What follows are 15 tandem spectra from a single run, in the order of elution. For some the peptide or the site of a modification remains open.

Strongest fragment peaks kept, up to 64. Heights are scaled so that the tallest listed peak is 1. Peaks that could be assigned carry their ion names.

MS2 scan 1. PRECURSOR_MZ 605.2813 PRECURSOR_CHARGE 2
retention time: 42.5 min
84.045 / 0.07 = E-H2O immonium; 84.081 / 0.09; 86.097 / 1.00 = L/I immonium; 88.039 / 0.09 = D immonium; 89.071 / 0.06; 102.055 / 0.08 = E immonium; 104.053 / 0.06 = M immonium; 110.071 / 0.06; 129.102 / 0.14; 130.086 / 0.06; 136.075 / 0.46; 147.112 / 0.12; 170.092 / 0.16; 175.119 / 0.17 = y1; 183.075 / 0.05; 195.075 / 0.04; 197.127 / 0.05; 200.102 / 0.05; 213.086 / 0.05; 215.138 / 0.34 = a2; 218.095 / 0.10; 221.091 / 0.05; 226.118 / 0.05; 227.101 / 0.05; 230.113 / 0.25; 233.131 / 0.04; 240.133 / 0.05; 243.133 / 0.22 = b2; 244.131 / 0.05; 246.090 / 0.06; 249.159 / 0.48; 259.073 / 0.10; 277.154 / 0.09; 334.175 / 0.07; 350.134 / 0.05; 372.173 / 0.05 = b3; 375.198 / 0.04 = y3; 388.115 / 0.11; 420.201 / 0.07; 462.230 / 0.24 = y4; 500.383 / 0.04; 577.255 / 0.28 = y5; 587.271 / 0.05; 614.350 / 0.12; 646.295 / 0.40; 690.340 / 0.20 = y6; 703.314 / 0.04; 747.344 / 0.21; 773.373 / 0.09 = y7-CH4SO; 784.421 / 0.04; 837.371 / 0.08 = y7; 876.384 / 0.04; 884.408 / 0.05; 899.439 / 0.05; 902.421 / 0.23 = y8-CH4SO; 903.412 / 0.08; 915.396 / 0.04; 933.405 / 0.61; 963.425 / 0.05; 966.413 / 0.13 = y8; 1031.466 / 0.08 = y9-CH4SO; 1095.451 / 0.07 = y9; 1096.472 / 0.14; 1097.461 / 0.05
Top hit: IEEM(+15.99)LDSAER selected as M+1 0.90
Chemical formula: C48H81N13O21S

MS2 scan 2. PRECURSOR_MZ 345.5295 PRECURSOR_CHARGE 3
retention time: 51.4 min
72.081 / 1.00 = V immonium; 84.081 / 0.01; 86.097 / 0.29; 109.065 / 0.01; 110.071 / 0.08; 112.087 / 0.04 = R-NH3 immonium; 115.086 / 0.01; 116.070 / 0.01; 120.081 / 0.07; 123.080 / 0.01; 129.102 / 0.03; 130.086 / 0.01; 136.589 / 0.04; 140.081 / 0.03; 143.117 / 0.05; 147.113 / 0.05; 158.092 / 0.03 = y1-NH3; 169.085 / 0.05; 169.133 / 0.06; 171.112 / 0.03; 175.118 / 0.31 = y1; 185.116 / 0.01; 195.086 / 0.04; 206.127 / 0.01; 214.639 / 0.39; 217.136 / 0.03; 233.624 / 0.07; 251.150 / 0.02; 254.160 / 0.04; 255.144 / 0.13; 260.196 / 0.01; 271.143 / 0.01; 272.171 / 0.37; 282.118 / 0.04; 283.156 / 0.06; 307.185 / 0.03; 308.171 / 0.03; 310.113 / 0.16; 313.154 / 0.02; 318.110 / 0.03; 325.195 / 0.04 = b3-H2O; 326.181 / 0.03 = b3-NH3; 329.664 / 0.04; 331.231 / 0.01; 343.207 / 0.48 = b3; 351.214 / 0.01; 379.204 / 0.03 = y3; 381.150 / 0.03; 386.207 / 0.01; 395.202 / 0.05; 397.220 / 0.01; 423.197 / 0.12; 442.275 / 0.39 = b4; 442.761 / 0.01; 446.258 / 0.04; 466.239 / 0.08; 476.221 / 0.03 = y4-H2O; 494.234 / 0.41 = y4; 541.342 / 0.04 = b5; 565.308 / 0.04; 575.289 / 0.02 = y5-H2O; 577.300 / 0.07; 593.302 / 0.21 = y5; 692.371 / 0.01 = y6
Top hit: RVSVVDFGR 0.70 or RVSVDVFGR 0.05
The order of two neighbouring residues is in doubt.

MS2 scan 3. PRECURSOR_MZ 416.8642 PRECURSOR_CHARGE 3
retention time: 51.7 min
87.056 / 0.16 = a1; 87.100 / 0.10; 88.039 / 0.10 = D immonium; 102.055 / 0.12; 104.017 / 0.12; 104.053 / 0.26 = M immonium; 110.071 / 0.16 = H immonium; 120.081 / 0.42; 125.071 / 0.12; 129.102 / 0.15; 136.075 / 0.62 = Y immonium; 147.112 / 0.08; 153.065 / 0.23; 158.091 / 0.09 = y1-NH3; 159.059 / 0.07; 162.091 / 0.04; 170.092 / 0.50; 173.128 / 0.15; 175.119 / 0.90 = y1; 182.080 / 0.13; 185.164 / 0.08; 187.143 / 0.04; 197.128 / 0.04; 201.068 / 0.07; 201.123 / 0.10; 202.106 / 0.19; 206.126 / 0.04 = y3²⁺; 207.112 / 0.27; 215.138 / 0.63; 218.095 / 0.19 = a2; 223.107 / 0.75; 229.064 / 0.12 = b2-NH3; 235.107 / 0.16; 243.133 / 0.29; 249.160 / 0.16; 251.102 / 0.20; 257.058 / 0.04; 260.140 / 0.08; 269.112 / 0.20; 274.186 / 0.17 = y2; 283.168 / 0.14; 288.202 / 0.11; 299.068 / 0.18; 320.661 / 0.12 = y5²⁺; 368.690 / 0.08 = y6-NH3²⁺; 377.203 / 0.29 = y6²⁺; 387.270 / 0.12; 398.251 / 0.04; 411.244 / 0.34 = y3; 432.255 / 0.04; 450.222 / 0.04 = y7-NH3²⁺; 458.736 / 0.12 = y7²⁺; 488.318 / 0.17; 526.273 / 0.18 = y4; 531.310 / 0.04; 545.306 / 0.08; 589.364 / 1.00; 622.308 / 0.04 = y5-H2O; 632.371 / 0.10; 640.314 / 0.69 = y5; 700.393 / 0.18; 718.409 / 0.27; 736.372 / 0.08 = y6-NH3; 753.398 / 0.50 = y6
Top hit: NMSYLNDHVR 0.99
Chemical formula: C52H81N17O17S; Protein match: Zinc finger protein 266 (Zfp266, E9Q2S7); Position in protein: 382-391

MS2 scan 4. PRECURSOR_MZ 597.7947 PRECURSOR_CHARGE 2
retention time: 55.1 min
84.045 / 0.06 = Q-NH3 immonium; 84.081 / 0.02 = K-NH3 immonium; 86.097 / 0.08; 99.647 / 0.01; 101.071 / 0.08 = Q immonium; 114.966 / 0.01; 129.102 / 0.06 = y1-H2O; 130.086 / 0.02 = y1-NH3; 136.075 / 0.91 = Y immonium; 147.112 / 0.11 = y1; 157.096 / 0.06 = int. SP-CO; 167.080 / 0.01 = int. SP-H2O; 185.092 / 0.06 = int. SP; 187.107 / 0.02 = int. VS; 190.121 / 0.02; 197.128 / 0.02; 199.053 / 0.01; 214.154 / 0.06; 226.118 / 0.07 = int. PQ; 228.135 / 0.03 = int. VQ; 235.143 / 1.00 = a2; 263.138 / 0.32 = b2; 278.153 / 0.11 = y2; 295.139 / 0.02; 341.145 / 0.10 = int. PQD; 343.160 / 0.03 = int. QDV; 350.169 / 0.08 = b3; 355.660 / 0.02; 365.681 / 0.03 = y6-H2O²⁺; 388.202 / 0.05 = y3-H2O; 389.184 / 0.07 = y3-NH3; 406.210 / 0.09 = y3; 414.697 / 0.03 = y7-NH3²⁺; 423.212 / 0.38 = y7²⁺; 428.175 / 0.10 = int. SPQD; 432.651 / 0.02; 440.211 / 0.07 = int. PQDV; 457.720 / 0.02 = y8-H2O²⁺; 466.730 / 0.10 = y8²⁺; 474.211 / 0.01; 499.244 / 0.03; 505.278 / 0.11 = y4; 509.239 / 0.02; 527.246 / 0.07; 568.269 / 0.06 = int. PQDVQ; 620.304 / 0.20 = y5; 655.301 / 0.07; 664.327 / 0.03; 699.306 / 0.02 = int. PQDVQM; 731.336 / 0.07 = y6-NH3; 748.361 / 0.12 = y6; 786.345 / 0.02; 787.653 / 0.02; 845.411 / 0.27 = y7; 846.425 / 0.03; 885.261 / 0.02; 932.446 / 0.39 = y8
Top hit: YVSPQDVQMK 0.99
Chemical formula: C52H83N13O17S; Protein match: Protein mono-ADP-ribosyltransferase PARP12 (Parp12, Q8BZ20); Position in protein: 472-481

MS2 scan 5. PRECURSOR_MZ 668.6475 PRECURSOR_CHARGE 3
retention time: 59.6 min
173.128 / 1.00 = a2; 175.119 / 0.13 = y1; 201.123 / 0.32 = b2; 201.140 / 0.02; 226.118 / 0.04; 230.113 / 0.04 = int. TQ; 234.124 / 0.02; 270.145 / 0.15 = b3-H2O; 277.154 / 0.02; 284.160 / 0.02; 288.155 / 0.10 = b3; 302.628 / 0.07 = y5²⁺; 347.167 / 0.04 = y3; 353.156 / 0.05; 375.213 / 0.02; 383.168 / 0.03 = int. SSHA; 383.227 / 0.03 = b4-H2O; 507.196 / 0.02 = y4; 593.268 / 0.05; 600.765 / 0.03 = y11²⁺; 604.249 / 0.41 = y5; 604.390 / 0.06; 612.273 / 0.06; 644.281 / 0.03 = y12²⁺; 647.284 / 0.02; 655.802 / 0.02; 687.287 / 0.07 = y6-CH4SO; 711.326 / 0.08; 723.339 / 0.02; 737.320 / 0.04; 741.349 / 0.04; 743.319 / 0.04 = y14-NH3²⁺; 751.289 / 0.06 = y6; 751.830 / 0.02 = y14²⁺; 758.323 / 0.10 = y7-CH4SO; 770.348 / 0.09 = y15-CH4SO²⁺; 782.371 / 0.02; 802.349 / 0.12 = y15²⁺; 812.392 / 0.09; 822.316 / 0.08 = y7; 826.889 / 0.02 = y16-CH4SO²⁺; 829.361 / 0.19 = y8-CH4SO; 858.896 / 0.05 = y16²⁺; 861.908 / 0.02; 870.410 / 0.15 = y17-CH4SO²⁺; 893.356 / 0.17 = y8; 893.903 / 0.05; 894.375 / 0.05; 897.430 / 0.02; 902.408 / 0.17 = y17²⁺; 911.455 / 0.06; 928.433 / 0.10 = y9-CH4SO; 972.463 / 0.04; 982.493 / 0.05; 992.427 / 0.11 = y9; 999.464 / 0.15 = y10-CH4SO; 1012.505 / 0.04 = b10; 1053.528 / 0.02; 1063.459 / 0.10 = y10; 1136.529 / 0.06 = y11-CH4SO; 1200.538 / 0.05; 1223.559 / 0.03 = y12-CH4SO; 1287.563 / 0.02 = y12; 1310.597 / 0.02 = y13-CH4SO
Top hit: SLSLTQSSHAVAAM(+15.99)PC(+57.02)GDR 0.99
Chemical formula: C80H134N26O30S2; Protein match: E3 ubiquitin-protein ligase TRIM56 (Trim56, Q80VI1); Position in protein: 563-581

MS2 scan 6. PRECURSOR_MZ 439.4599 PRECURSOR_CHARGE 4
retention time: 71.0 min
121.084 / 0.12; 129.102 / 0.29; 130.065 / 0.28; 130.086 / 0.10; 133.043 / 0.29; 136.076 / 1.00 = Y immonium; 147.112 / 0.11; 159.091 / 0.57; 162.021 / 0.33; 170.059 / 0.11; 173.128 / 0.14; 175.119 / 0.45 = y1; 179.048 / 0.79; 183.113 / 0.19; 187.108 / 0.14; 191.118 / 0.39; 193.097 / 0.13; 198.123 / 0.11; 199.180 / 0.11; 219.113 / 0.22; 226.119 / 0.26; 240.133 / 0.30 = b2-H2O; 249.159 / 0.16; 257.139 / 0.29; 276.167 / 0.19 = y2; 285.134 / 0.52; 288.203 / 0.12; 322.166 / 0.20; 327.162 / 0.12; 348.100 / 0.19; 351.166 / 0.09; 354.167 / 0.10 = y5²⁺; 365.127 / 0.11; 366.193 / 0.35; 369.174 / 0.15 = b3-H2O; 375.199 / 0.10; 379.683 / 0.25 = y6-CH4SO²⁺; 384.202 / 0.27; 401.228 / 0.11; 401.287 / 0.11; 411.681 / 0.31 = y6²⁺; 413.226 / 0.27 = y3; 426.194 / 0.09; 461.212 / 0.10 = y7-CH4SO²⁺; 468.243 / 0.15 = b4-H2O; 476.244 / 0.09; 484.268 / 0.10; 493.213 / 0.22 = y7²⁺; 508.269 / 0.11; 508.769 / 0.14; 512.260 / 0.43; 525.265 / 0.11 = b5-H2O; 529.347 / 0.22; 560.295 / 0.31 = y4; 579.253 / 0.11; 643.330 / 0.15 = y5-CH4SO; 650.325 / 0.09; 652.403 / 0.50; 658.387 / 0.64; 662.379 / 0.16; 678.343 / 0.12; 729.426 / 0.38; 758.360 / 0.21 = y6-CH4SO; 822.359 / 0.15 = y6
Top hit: EKEVGNLYDM(+15.99)FHTR 0.99
Chemical formula: C76H115N21O25S; Protein match: Deoxynucleoside triphosphate triphosphohydrolase SAMHD1 (Samhd1, Q60710); Position in protein: 396-409

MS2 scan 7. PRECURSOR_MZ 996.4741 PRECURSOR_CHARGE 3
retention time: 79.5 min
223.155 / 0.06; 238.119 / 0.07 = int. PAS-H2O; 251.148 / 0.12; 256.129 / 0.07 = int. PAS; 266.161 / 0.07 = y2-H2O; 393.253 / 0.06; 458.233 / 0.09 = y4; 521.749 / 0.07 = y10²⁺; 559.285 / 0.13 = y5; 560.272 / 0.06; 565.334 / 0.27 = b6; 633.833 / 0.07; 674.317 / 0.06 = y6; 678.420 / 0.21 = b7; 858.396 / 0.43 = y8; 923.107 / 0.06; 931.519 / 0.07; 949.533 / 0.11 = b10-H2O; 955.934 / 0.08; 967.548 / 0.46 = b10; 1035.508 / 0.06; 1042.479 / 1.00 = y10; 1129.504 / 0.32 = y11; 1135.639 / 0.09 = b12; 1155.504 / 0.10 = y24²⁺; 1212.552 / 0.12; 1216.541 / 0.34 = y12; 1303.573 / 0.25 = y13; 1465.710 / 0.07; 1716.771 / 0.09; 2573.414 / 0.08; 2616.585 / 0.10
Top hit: LPGPSLISTTPASSSSSNSSSPSPSDTSSHK 0.90
Chemical formula: C122H199N35O52; Protein match: Smoothelin (Smtn, Q921U8); Position in protein: 363-393

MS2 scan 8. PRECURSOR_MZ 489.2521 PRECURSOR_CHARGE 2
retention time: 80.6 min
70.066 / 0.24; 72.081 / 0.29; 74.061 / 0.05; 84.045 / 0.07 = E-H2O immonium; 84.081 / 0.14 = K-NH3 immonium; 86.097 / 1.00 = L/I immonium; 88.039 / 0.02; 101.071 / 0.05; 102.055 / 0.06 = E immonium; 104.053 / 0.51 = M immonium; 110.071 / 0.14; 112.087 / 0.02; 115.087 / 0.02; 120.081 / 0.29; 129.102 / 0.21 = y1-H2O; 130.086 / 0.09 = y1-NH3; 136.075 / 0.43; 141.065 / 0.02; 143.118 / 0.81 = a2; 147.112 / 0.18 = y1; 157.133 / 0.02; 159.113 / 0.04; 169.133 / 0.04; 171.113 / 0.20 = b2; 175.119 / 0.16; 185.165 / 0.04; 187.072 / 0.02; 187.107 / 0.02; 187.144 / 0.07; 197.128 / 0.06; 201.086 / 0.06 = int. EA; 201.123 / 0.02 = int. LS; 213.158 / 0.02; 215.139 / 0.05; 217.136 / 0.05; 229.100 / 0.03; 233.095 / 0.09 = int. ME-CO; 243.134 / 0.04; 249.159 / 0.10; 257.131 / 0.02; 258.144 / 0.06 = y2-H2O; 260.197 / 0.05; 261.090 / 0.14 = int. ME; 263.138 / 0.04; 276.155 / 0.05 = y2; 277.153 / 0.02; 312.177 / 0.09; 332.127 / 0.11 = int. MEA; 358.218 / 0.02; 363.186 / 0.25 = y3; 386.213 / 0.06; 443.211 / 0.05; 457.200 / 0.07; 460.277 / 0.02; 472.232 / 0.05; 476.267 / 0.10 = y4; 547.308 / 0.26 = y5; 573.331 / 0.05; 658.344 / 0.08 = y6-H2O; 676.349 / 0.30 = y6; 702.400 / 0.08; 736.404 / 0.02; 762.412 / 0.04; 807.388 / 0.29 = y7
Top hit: GLMEALSEK 0.99
Chemical formula: C41H72N10O15S; Protein match: Grainyhead-like protein 2 homolog (Grhl2, Q8K5C0); Position in protein: 562-570

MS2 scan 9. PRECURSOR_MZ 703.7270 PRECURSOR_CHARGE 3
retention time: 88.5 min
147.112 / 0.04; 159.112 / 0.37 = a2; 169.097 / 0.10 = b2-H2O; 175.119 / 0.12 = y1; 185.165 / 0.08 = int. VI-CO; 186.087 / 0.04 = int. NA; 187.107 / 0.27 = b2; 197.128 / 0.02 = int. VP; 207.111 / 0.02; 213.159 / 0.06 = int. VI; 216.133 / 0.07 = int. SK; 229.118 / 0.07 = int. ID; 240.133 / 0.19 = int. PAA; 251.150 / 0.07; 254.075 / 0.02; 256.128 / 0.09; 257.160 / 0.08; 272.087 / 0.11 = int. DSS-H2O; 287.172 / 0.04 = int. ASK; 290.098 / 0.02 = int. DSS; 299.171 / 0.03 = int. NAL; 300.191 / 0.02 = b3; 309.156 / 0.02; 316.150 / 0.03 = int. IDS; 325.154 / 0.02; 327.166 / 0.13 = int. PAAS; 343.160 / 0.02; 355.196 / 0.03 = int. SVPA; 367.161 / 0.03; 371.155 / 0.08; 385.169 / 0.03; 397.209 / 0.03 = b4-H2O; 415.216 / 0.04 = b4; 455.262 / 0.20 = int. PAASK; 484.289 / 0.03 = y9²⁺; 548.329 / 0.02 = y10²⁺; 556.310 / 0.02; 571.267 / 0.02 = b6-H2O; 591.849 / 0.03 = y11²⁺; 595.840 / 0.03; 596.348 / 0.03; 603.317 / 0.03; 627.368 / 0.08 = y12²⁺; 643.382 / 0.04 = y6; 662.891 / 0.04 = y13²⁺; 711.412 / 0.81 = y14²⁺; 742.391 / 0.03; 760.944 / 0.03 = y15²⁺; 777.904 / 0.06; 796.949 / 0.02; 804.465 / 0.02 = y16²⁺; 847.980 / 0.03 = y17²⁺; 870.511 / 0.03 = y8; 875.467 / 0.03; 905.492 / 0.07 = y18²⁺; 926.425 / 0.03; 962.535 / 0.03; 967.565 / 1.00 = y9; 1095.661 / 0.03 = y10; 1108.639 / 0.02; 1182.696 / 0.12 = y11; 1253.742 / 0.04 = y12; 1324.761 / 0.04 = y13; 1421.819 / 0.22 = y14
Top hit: SVIDSSVPAASKPQVNALVAR 0.99
Chemical formula: C91H157N27O30; Protein match: DNA-binding protein Rfx5 (Rfx5, Q9JL61); Position in protein: 308-328

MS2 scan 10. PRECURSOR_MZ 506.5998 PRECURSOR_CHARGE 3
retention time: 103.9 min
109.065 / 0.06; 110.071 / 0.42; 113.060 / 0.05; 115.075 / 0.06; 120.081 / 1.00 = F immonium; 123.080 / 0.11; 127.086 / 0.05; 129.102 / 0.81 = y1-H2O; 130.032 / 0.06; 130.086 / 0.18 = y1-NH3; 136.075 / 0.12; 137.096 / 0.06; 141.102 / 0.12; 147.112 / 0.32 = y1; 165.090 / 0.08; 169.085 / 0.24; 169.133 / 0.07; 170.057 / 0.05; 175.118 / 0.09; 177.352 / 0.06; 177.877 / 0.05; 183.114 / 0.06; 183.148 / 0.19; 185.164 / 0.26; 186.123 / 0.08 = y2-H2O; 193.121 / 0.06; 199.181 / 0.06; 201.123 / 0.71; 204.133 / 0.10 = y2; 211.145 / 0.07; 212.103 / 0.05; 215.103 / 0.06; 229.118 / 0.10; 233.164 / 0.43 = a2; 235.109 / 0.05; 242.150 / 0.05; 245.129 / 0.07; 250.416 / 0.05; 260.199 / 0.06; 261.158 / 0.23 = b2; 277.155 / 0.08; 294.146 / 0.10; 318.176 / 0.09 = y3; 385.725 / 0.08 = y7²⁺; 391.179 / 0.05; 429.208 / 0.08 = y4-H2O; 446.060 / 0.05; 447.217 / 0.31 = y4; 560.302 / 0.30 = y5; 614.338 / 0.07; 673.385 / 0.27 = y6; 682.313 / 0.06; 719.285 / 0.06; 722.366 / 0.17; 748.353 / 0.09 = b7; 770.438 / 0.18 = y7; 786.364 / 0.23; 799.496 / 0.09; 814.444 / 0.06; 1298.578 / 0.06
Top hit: FIVDGDTPLIENGK 0.99
Chemical formula: C68H108N16O23; Protein match: Unconventional myosin-Id (Myo1d, Q5SYD0); Position in protein: 282-295

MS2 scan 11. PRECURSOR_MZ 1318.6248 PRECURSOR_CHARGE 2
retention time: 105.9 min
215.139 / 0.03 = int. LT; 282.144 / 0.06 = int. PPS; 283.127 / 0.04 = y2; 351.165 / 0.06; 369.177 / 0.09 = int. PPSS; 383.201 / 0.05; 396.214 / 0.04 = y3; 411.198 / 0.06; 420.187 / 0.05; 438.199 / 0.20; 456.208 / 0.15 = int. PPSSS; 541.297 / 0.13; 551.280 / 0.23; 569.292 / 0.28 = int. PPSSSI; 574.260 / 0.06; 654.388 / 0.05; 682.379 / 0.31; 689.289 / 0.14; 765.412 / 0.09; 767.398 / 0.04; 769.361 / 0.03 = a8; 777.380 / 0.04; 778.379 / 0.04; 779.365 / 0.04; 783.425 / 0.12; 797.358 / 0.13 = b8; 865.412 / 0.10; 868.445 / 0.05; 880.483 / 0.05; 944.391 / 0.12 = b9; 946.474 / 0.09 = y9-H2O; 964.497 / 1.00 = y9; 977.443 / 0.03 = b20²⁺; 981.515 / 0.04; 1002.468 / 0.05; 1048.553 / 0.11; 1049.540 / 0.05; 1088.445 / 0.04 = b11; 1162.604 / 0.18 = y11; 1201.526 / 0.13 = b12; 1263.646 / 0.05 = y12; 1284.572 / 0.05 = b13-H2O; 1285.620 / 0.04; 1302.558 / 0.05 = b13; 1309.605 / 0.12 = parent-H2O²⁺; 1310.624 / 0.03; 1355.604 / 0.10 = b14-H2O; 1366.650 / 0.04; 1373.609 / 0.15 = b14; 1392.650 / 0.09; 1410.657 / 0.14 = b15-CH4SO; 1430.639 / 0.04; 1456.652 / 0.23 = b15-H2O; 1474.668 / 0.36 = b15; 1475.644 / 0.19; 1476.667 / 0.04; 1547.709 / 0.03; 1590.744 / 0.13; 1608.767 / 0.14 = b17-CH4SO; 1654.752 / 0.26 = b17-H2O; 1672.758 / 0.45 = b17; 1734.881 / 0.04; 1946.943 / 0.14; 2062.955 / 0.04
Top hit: SNSSGNLHM(+15.99)SGLTATPTPPSSSIITY 0.90
Chemical formula: C111H178N30O42S; Protein match: Serine/threonine-protein kinase tousled-like 1 (Tlk1, Q8C0V0); Position in protein: 741-766
Probably co-isolated: TTAHYDPDTQEFILHSPDFEAAK, 2+, precursor 1317.11. Ions: b4 411.198, b5 574.260, b6 689.289, y7 777.380

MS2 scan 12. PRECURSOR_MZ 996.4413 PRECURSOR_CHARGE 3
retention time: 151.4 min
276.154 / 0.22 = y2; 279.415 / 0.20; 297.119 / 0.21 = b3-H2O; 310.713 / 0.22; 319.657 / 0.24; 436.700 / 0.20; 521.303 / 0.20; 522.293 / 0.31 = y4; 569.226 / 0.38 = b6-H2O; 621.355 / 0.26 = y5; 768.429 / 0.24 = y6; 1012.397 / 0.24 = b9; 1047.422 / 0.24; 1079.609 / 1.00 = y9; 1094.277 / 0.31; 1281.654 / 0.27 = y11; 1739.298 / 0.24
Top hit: EGQSNAFYDSC(+57.02)VNSM(+15.99)SDPTIFVVFEK 0.90
Chemical formula: C130H191N31O46S2; Protein match: Protein mono-ADP-ribosyltransferase PARP12 (Parp12, Q8BZ20); Position in protein: 651-676

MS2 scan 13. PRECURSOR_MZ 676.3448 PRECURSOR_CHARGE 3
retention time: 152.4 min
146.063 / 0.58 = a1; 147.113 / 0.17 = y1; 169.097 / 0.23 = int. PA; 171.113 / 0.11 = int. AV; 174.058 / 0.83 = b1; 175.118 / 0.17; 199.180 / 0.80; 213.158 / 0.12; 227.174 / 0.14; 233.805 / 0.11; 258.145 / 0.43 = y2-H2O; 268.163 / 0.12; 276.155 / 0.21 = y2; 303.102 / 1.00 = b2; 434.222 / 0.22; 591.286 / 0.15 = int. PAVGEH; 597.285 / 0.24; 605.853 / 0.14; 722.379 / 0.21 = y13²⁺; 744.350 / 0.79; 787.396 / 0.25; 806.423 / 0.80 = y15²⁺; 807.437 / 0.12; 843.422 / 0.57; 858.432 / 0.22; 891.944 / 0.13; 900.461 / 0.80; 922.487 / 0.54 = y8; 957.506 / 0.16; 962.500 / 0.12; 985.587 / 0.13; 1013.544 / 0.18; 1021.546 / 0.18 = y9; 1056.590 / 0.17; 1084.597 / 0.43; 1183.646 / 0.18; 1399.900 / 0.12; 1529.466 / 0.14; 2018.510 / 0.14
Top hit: (+42.01)-MELPAVGEHVFAVESIEK 0.90
Chemical formula: C91H143N21O29S; Protein match: E3 SUMO-protein ligase CBX4 (Cbx4, O55187); Position in protein: 1-18

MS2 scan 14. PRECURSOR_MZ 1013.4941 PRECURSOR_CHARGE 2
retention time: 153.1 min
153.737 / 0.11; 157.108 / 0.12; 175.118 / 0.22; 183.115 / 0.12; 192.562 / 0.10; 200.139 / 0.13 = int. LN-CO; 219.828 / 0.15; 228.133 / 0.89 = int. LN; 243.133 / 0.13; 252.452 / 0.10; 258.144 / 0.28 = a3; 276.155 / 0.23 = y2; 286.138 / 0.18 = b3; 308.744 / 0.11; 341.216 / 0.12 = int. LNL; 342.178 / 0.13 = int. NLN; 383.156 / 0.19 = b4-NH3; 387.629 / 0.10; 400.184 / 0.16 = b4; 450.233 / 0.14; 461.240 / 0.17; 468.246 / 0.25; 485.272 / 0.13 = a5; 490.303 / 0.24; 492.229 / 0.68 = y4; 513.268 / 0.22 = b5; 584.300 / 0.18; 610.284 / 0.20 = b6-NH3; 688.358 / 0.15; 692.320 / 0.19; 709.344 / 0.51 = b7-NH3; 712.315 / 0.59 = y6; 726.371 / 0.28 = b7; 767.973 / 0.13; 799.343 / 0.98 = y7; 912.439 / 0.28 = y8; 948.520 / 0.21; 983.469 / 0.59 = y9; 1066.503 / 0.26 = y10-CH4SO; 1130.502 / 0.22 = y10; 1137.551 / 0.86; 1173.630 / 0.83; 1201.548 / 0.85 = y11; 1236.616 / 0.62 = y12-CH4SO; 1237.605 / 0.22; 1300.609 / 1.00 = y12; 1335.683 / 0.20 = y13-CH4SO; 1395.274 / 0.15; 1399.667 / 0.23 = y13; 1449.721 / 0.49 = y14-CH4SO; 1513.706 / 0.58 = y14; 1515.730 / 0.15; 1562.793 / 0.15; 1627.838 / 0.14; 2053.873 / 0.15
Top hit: GDLNLNVVAM(+15.99)ALSGYTDEK 0.99
Chemical formula: C86H140N22O32S; Protein match: GATOR2 complex protein MIOS (Mios, Q8VE19); Position in protein: 550-568

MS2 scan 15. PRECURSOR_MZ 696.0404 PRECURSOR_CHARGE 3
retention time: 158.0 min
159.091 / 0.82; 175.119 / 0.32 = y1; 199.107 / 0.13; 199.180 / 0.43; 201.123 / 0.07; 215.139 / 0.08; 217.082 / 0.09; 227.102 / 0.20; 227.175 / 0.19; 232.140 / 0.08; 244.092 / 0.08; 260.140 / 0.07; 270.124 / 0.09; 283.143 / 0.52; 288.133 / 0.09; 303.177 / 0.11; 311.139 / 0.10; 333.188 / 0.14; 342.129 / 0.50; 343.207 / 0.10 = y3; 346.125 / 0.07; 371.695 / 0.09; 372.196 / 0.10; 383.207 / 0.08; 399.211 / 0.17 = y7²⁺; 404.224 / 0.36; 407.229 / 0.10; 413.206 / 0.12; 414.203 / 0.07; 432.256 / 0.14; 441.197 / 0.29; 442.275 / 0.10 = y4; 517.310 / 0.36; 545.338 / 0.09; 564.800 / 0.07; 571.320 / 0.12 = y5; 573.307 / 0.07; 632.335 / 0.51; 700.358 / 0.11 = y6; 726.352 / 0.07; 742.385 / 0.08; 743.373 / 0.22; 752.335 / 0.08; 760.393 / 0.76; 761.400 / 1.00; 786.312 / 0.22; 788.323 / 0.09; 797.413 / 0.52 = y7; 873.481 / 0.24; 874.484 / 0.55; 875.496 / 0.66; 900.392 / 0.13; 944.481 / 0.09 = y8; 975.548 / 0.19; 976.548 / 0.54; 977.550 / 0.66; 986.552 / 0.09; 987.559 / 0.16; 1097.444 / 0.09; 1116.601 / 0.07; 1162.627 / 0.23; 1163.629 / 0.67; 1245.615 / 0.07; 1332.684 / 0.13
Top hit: TSLILSLVGEEFPEEVPAR 0.90
Chemical formula: C94H152N22O31; Protein match: Mitochondrial Rho GTPase 2 (Rhot2, Q8JZN7); Position in protein: 18-36

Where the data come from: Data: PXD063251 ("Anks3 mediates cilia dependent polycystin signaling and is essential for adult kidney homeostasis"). Sample species: Mus musculus. Anti-Anks3 immunoprecipitation with Protein G magnetic beads; SDS-PAGE, 75 kDa band excised, in-gel reduction, alkylation and trypsin digestion; nanoACQUITY C18 nanoLC, Orbitrap HCD MS/MS, label-free quantitation, triplicate injections. Experimental condition: strain: Pkd1 flox/flox; Pax8rtTA; TetOCre; material: primary kidney cell culture; extract: anti-Anks3 immunoprecipitate, 75 kDa gel band. The digest was prepared with trypsin. Note that the instrument was Q Exactive Plus.